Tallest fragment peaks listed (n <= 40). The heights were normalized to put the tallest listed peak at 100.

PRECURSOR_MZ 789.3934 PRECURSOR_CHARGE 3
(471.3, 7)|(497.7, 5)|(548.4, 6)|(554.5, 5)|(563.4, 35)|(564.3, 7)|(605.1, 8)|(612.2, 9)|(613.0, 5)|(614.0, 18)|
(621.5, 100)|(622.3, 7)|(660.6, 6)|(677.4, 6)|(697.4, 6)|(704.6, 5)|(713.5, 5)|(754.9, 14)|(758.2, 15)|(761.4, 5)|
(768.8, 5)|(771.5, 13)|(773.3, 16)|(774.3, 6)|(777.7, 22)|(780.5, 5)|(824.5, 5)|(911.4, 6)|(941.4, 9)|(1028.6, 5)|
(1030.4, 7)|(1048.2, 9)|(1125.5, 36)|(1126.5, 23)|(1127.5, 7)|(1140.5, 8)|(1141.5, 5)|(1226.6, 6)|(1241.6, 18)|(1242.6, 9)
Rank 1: [+304.2071]-ATAEFSTQTPSPAPASDMPR, 0.99
PTMs: a TMTpro tag on the N-terminus | Formula: C95[13C]7H161N25[15N]2O35S | Matched intensity: 70% | Bond coverage: 10 of 19
Annotated peaks: 471.3 is y9^2+ | 548.4 is b3 | 563.4 is y11^2+ | 605.1 is y5 or y12-H2O^2+ | 614.0 is y12^2+ | 621.5 is b9^2+ | 677.4 is b4 | 713.5 is b11^2+ | 773.3 is y7 | 774.3 is y7 iso1 | 824.5 is b5 | 911.4 is b6 | 941.4 is y9 | 1028.6 is y10 | 1048.2 is b18^2+ | 1125.5 is y11 | 1126.5 is y11 iso1 | 1140.5 is b8 | 1141.5 is b8 iso1 | 1226.6 is y12 | 1241.6 is b9 | 1242.6 is b9 iso1

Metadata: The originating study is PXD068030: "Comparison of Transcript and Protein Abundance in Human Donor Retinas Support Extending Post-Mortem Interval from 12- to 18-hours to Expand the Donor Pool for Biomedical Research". Taxon: Homo sapiens. Sample details: material: retina (macular punch inferior to fovea); mixed in multiplex: post-mortem interval 12 h and 18 h, 7 donors; fraction: high pH fraction 20% acetonitrile. For digestion, trypsin was used. Spectra were recorded on Orbitrap Eclipse using CID fragmentation. Fragment tolerance: 0.5 m/z.